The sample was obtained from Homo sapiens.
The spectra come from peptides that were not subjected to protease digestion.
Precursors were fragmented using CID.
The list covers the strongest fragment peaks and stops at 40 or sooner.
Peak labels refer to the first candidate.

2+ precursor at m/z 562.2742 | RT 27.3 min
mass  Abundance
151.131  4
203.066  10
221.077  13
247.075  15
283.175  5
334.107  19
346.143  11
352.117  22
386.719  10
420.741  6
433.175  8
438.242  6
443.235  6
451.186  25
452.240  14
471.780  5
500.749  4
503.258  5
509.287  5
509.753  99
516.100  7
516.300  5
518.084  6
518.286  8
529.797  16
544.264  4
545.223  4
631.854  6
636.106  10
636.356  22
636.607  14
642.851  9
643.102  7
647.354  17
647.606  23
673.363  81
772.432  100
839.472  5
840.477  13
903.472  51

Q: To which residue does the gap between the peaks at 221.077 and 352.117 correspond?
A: The separation is 131.040, consistent with methionine (M) at residue mass 131.040.

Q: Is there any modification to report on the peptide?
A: No, none.

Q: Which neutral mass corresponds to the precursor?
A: First m/z − 1.00728, then × 2: 1122.534 Da.

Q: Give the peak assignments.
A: y2-H2O = 203.066, y2 = 221.077, MD internal = 247.075, y3-H2O = 334.107, VMD internal = 346.143, y3 = 352.117, b8++ = 386.719, y4-H2O = 433.175, b9-H2O++ = 443.235, y4 = 451.186, b9++ = 452.240, b10-H2O++ = 500.749, b5 = 503.258, b10++ = 509.753, b7 = 673.363, b8 = 772.432, b9 = 903.472

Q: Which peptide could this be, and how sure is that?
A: SGRTTGIVMDS
Conf.: firm, 99%
Also possible: -

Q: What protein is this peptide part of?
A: Actin, cytoplasmic 2 (ACTG1, P63261), residues 145 to 155; it is shared, with other genes numbering 7.

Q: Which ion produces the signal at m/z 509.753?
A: The m/z 509.753 peak is b10++, meaning the first 10 residues (SGRTTGIVMD), charge 2+.

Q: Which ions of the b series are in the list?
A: b5, b7, b8, b9 and b10.

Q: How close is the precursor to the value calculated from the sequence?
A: Compared with the calculated m/z (562.2742), the error amounts to -0.1 ppm.